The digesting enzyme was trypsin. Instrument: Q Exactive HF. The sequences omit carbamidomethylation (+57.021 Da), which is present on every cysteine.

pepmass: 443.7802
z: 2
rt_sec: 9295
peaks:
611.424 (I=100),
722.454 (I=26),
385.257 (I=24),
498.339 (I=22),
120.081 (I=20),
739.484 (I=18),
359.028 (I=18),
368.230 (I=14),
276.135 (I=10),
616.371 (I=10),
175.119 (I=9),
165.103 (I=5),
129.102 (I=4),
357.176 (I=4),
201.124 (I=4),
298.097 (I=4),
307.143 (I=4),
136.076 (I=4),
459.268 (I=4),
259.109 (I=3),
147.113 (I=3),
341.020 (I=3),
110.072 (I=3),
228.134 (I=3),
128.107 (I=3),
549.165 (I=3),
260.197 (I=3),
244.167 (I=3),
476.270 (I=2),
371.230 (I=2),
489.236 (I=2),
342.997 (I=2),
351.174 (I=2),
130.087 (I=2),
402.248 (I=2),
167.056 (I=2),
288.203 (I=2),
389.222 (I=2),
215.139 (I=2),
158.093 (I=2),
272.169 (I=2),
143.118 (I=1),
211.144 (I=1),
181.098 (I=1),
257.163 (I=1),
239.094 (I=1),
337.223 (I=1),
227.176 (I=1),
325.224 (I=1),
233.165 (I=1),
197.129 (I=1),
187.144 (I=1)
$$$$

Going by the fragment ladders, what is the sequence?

The precursor has m/z 443.7802 and charge 2+, which gives a neutral mass of 885.546 Da.

Start at 19.018 (water plus a proton) and follow the y series from the C-terminus:
y1 175.119: +156.101 = R
y2 288.203: +113.084 = L/I
y3 385.257: +97.054 = P
y4 498.339: +113.082 = L/I
y5 611.424: +113.085 = L/I
y6 739.484: +128.060 = Q
Whole peptide (MH+) minus the last y ion: 147.07 = F

b ladder from the N-terminus, baseline proton = 1.007:
b2 276.135: +275.128 = a gap that could be F + Q, or K + M(+15.99)
b3 389.222: +113.087 = L/I

With a calculated mass of 885.544 Da, FQLIPLR is the matched peptide. Note that the steps do not separate L from I.

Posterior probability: 99%
Matched peaks:
611.424 → y5
722.454 → y6-NH3
385.257 → y3
498.339 → y4
120.081 → Imm-F
739.484 → y6
368.230 → y3-NH3
276.135 → b2
175.119 → y1
259.109 → b2-NH3
288.203 → y2
389.222 → b3
158.093 → y1-NH3
211.144 → int IP
227.176 → int LI